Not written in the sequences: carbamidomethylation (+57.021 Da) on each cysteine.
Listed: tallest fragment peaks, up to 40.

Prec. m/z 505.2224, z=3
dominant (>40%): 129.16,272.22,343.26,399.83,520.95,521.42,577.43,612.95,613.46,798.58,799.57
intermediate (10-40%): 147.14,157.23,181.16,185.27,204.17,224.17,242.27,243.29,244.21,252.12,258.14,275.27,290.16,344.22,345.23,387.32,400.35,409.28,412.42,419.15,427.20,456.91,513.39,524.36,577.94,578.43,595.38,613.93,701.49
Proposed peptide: ECALGANPCEHAGK
Match probability: 0.99
Not ruled out: none
Chemical formula: C60H96N20O22S2
Calculated monoisotopic mass: 1512.6449 Da
Precursor error: +0.3 ppm
Bonds covered: 10 of 13
Measured neutral mass: 1512.645 Da
Stretches of unproven order: E1-C2, G5-A6, C9-E10
Annotation: {"129.16": "y1-H2O", "147.14": "y1", "204.17": "y2", "258.14": "y3-NH3", "275.27": "y3", "290.16": "b2", "343.26": "b3-H2O", "399.83": "y7^2", "409.28": "y12^3", "412.42": "y4", "456.91": "y8^2", "513.39": "b5-H2O", "520.95": "y10^2", "524.36": "y5-NH3", "577.43": "y11^2", "612.95": "y12^2", "701.49": "y6", "798.58": "y7", "799.57": "y7+i"}

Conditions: Species in the dataset: Homo sapiens and Mus musculus. The digestion used trypsin. Tandem mass spectra were obtained on Orbitrap Fusion by means of HCD fragmentation. MS2 resolution: low (0.5 m/z tolerance).